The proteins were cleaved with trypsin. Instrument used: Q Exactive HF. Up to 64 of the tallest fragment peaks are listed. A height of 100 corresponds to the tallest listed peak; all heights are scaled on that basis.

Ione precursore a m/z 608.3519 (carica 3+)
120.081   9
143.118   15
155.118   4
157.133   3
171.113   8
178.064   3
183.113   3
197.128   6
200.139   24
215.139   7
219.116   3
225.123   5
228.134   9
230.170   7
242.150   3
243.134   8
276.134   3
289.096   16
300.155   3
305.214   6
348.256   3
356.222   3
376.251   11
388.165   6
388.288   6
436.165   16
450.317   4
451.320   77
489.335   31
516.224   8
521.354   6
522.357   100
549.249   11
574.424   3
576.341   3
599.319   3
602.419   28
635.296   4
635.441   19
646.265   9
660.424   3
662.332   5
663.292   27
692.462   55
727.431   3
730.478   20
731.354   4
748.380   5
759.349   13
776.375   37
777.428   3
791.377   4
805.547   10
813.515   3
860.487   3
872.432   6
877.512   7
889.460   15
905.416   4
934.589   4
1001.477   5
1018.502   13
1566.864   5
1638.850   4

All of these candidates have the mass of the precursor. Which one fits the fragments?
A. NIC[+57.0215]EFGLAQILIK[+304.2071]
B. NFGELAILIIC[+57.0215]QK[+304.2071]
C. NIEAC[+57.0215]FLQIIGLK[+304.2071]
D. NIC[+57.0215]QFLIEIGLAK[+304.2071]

Answer: D

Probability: 99%
Peaks accounted for:
F immonium 120.081
internal-IG-CO 143.118
internal-IG 171.113
a2 200.139
internal-IE-CO 215.139
internal-IE-H2O 225.123
b2 228.134
internal-GLA 242.150
internal-IE 243.134
internal-QF 276.134
internal-C[+57.0215]Q 289.096
internal-EIG 300.155
tag ion 305.214
b3 388.165
internal-C[+57.0215]QF 436.165
y1 451.320
b4 516.224
y2 522.357
internal-IC[+57.0215]QF 549.249
a5 635.296
y3 635.441
b5-NH3 646.265
b5 663.292
y4 692.462
a6 748.380
b6-NH3 759.349
b6 776.375
y5 805.547
b7-NH3 872.432
b7 889.460
y6 934.589
b8-NH3 1001.477
b8 1018.502